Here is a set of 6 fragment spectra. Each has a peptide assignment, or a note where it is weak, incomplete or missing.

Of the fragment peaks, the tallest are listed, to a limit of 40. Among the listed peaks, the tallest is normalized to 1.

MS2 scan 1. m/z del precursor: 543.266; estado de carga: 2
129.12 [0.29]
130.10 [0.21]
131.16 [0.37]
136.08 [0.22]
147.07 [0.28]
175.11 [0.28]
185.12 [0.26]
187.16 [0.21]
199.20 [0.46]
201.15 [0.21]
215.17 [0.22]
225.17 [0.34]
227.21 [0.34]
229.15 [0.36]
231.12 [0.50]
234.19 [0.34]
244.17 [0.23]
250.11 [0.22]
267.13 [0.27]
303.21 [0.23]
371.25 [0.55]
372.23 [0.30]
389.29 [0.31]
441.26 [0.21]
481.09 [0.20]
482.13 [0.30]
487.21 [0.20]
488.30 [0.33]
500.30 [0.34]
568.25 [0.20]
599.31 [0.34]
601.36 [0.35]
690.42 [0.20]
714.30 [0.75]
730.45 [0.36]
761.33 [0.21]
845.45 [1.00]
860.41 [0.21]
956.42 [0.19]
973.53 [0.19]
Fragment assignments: y1 +K (147.07), y2 +S (234.19), y3 +H (371.25), y4 +E (500.30), y5 +V (599.31), y6 +D (714.30), b3 +(-nh3)-QFL (372.23), b4 +D (487.21), y1-18 (129.12), y8-18 (956.42), b5-18 (568.25), a2 (231.12)
Best hit: (-nh3)-QFLDVEHSK
Est. probability: 0.98
Mods: ammonia loss on the N-terminus
Bonds covered: 6 of 8

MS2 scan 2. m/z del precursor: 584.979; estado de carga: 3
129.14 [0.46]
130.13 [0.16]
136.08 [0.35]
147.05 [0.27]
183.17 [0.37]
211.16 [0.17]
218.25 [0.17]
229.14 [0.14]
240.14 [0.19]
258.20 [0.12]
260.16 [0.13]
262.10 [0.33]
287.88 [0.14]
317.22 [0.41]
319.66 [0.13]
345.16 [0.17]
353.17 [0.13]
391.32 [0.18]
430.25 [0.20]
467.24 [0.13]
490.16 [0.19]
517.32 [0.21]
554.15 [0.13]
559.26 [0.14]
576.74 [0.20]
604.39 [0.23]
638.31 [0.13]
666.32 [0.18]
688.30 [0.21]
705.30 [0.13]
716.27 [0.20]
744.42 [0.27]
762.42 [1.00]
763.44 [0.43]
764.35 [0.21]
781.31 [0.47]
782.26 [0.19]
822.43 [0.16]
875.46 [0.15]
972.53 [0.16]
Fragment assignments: y1 +K (147.05), y2 +L (260.16), y3 +G (317.22), y4 +L (430.25), y5 +S (517.32), y6 +S (604.39), y7 +T (705.30), y7^2 (353.17), y8 +G (762.42), y9 +L (875.46), y10 +P (972.53), b5 (666.32), b6 +D (781.31), b6^2 (391.32), y1-18 (129.14), y8-18 (744.42), a5 (638.31), immonium Y (136.08), y8 13C (763.44), b6 13C (782.26)
Best hit: YKNM(ox)IDPLGTSSLGLK
Est. probability: 0.99
Mods: oxidation on M4
Bonds covered: 11 of 15

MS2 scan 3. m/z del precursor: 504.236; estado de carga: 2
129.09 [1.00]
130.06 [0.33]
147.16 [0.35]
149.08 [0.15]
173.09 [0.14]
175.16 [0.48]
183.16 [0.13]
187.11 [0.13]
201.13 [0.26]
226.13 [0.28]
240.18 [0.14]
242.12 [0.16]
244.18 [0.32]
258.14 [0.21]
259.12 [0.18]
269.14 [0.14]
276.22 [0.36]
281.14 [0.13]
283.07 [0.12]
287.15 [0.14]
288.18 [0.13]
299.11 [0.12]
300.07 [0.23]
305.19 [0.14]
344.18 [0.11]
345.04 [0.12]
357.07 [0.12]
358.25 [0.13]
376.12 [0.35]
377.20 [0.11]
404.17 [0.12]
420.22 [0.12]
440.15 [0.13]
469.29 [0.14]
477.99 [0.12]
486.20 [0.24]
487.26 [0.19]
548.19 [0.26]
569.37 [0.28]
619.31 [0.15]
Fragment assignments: y1 +R (175.16), y2 +T (276.22), b2 +EN (244.18), b5 +MM(ox)P (619.31), y4-17 (469.29), b2-18 (226.13), b3-17 (358.25)
Best hit: ENMM(ox)PITR
Est. probability: 0.90
Could also be: ENM(ox)MPITR, 0.05
Mods: oxidation on M4
Bonds covered: 4 of 7

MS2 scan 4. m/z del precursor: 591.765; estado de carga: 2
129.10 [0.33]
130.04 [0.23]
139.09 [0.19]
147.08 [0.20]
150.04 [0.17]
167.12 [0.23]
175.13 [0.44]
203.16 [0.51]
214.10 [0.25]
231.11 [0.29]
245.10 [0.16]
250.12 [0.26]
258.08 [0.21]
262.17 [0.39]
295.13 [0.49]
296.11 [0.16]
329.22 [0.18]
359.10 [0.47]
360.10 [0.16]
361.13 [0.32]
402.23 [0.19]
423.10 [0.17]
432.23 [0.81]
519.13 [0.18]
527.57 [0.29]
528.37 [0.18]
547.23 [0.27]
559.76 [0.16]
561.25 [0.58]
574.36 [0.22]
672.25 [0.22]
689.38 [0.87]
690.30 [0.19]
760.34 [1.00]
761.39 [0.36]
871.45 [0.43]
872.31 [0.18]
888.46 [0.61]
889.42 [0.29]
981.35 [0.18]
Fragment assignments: y1 +R (175.13), y2 +S (262.17), y3 +V (361.13), y4 +A (432.23), y5 +E (561.25), y6 +Q (689.38), y7 +A (760.34), y8 +Q (888.46), b2 +M(ox)M(ox) (295.13), b3 +Q (423.10), y2-17 (245.10), y6-17 (672.25), y8-17 (871.45), y6 13C (690.30), y7 13C (761.39), y8-17 13C (872.31), y8 13C (889.42)
Best hit: M(ox)M(ox)QAQEAVSR
Est. probability: 0.99
Mods: oxidation on M1 and oxidation on M2
Bonds covered: 8 of 9

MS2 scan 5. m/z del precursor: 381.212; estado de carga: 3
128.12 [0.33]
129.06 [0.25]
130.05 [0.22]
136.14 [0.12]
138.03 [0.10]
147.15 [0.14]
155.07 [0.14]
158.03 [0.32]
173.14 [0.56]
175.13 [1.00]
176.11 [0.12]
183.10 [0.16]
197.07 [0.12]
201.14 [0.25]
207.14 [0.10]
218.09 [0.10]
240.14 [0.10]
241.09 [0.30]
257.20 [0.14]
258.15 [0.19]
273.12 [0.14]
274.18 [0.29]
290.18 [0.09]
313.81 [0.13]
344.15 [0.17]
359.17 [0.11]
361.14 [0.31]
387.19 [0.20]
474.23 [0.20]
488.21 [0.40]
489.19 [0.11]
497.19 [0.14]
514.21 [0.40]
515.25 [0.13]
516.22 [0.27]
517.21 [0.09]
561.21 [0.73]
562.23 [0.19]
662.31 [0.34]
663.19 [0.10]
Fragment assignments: y1 +K (147.15), y5 (516.22), y7^2 +VT (359.17), y8^2 +G (387.19), b7^2 (313.81), y2-18 (257.20), y2-17 (258.15), b8-18^2 (361.14), a2 (183.10), a3 (240.14), y5 13C (517.21)
Best hit: (-h2o)-EVGTGVTIGAQK
Est. probability: 0.60

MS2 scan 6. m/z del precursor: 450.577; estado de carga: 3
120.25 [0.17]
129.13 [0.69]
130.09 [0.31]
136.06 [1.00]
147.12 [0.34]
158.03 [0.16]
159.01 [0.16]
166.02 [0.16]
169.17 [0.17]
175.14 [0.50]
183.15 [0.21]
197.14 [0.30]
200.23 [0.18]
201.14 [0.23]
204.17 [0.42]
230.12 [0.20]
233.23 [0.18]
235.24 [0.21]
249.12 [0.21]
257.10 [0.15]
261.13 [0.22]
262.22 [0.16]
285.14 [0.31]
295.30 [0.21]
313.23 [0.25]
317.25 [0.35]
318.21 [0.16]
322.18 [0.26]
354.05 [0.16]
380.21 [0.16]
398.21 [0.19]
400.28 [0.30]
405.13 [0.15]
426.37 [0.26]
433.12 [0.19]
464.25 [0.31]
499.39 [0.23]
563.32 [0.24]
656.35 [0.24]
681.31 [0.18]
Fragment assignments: y1 +K (147.12), y2 +G (204.17), y3 +L (317.25), y4 +M(ox) (464.25), y5 +V (563.32), y7^2 +DM (405.13), b2 +KA (200.23), b3 +I (313.23), b4 +L (426.37), b6 +DD (656.35), y1-18 (129.13), b2-17 (183.15), a3 (285.14)
Best hit: KAILDDMVM(ox)LGK
Est. probability: 0.95
Mods: oxidation on M9
Bonds covered: 10 of 11

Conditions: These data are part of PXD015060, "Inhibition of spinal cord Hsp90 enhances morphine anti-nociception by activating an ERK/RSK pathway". Taxon: Mus musculus. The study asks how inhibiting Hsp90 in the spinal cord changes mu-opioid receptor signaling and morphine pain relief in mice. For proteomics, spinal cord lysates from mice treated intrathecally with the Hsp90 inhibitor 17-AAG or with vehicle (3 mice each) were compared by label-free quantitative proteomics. Acquired on Orbitrap Fusion Lumos. Fragment tolerance: 0.5 m/z.